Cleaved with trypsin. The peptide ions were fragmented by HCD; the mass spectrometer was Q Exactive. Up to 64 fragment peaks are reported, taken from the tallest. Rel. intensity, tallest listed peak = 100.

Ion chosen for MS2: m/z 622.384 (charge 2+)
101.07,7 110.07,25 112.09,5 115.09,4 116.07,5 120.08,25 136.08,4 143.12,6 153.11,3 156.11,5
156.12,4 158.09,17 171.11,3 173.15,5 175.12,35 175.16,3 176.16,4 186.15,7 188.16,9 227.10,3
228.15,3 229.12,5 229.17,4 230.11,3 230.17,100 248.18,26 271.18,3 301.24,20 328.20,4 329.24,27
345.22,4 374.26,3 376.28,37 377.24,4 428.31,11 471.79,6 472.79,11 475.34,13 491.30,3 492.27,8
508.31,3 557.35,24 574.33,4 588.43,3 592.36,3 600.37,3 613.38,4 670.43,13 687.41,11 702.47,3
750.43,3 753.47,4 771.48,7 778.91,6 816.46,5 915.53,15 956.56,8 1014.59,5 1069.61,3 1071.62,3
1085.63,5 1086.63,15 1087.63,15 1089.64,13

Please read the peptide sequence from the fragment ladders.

For the precursor at m/z 622.384 in charge state 2+, the neutral mass is 1242.753 Da.

y-ion ladder, read starting at the C-terminus, from H2O plus a proton (19.018):
y1 175.12: +156.10 = R
y3 345.22: +170.10 = a gap (could be A + V, or G + L/I, in either order)
y5 574.33: +229.11 = a gap (could be Q + T, in either order)
y6 687.41: +113.08 = L/I
y7 816.46: +129.05 = E
y8 915.53: +99.07 = V
Whole peptide (MH+) minus the last y ion: 328.23 = V with the terminal +229.16

From the N-terminus, the b series, with one proton (1.007) as its origin:
b1 329.24: +328.23 = V with the terminal +229.16
b2 428.31: +99.07 = V
b3 557.35: +129.04 = E
b4 670.43: +113.08 = L/I
b5 771.48: +101.05 = T
b7 956.56: +185.08 = a gap (could be A + N, or G + Q, in either order)
Delta mass, final b ion to full peptide (MH+ minus water): 269.19 = a gap (could be L/I + R, in either order)

Across the two ladders, b 771.48 to the complement of y 345.22: 128.07 = Q
Across the two ladders, b 956.56 to the complement of y 345.22: 57.01 = G
Across the two ladders, b 956.56 to the complement of y 175.12: 113.09 = L/I

The peptide (tmt)-VVELTQGLR is the match, with a theoretical mass of 1242.750 Da. The mass differences alone cannot distinguish L from I.

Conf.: near certain
Explained peaks: immonium Q = 101.07; immonium R-NH3 = 112.09; y1-NH3 = 158.09; y1 = 175.12; whole tag = 230.17; y2-NH3 = 271.18; a1 = 301.24; y3-NH3 = 328.20; b1 = 329.24; y3 = 345.22; b2 = 428.31; b3 = 557.35; y5 = 574.33; precursor-H2O++ = 613.38; b4 = 670.43; y6 = 687.41; b5-H2O = 753.47; b5 = 771.48; y7 = 816.46; y8 = 915.53; b7 = 956.56